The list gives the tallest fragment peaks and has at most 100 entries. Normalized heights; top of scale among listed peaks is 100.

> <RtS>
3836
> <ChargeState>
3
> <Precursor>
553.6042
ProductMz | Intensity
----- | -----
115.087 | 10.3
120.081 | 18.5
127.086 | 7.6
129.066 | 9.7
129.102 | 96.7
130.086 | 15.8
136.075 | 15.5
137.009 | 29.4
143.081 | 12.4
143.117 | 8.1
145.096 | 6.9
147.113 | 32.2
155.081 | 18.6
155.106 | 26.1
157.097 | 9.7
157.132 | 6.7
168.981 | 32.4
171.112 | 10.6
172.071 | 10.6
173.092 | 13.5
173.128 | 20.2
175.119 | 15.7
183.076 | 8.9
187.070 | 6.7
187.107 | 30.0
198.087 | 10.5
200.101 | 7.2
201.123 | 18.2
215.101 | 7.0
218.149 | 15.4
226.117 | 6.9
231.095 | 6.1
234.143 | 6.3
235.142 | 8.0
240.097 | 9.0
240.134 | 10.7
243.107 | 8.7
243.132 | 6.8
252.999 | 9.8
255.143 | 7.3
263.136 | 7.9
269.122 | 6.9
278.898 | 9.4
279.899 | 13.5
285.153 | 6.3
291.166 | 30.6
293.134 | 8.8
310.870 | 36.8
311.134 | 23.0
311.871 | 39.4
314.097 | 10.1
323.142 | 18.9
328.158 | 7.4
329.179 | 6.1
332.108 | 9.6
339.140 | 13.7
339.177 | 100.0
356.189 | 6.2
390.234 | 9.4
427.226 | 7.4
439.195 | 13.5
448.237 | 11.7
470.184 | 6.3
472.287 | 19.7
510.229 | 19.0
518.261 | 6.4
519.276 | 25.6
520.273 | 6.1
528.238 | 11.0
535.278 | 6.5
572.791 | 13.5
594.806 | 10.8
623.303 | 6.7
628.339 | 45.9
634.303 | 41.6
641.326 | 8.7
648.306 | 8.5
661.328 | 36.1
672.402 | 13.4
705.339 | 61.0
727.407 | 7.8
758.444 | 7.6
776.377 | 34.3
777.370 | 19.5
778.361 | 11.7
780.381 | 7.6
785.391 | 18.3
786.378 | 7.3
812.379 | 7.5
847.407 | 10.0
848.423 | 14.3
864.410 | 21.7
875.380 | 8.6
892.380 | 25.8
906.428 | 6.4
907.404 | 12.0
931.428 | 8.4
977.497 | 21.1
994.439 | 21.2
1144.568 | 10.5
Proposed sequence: EAQQALGNAAADATEAK - very high, 99%
PTMs: none
Formula: C67H111N21O28
Calculated monoisotopic mass: 1657.7907 Da
Error: +0.0 ppm
Matched intensity: 29%
Cleavages seen: 10 of 16
Observed mass: 1657.791 Da
Residues the ladder does not order: E1-A5, G7-N8, T14-E15
Peak assignments: 129.102 (y1-H2O), 130.086 (y1-NH3), 147.113 (y1), 173.092 (a2), 183.076 (b2-H2O), 201.123 (y2-NH3), 218.149 (y2), 243.107 (GNA internal), 285.153 (LGN internal), 311.134 (b3-H2O), 329.179 (y3-H2O), 439.195 (b4-H2O), 448.237 (y4), 510.229 (b5-H2O), 519.276 (y5), 528.238 (b5), 634.303 (y6), 641.326 (b6), 705.339 (y7), 776.377 (y8), 847.407 (y9)

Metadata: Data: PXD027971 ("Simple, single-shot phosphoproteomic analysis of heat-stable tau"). The study's record names Macaca mulatta and Rattus norvegicus. Heat-stable (boiled, high salt, beta-mercaptoethanol) brain lysate; DTT or TCEP reduction, iodoacetamide alkylation, trypsin digestion, C18 desalting; total or TiO2-enriched phosphopeptides; nanoAcquity C18 140 min gradient, Q Exactive Plus, top-20 DDA HCD. Sample details: material: dorsolateral prefrontal cortex; time: 15.5 years of age; age group: young; extract: heat-stable fraction, total lysate (unenriched). Protein cleavage by trypsin.